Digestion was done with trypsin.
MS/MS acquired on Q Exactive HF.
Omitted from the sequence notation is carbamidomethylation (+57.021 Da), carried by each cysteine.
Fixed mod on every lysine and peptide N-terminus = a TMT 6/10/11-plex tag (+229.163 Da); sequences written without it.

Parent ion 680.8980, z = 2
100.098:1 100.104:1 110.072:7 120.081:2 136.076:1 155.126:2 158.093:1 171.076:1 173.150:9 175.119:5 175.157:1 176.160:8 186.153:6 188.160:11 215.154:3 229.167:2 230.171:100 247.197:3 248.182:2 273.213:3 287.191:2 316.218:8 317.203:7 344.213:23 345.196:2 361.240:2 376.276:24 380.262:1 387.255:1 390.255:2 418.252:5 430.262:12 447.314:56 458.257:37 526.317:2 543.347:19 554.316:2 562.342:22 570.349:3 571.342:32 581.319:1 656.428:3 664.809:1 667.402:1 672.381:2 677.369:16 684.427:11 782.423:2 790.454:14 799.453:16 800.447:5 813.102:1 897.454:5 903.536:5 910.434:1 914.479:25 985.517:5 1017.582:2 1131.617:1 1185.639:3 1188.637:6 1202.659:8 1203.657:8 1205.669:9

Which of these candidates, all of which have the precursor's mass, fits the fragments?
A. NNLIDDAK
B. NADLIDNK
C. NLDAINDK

Answer: A

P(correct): 99%
Explained peaks:
m/z 230.171: whole tag
m/z 316.218: a1
m/z 344.213: b1
m/z 376.276: y1
m/z 430.262: a2
m/z 447.314: y2
m/z 458.257: b2
m/z 543.347: a3
m/z 554.316: b3-NH3
m/z 562.342: y3
m/z 571.342: b3
m/z 656.428: a4
m/z 667.402: b4-NH3
m/z 672.381: precursor-NH3^2
m/z 677.369: y4
m/z 684.427: b4
m/z 782.423: b5-NH3
m/z 790.454: y5
m/z 799.453: b5
m/z 897.454: b6-NH3
m/z 903.536: y6
m/z 914.479: b6
m/z 985.517: b7
m/z 1017.582: y7